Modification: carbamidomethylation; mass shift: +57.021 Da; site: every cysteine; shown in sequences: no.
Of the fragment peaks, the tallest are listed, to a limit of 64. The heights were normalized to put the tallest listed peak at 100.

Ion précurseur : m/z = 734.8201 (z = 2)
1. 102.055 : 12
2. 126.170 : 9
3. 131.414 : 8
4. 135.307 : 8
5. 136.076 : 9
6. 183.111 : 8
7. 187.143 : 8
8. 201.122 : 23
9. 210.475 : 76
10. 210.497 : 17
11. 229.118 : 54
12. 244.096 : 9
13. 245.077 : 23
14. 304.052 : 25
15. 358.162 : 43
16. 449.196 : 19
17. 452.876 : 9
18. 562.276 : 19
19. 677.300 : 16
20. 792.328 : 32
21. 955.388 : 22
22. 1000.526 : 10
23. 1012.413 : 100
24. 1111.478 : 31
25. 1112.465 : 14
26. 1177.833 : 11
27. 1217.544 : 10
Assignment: LDEVGYDDIGGCR (confident, 99%)
Mods: only the fixed ones
Calculated mass: 1467.6300 Da
Error: -3.0 ppm
Share of listed intensity explained: 65%
Bonds covered: 7 of 12
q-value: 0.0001
Source protein: Cell division protein CDC48CY (CDC48CY, A0A125YX45)
Observed mass: 1467.626 Da
Matched peaks: y4 = 449.196; y5 = 562.276; y6 = 677.300; y8 = 955.388; y9 = 1012.413; y10 = 1111.478; b2 = 229.118; b3 = 358.162; b7 = 792.328; a2 = 201.122; DE internal = 245.077; Imm-E = 102.055; Imm-Y = 136.076

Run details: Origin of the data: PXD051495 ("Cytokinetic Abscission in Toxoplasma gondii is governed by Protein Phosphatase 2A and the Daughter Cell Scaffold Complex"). Derived from Toxoplasma gondii. Cleavage enzyme: trypsin. Tandem mass spectra were obtained on Q Exactive HF.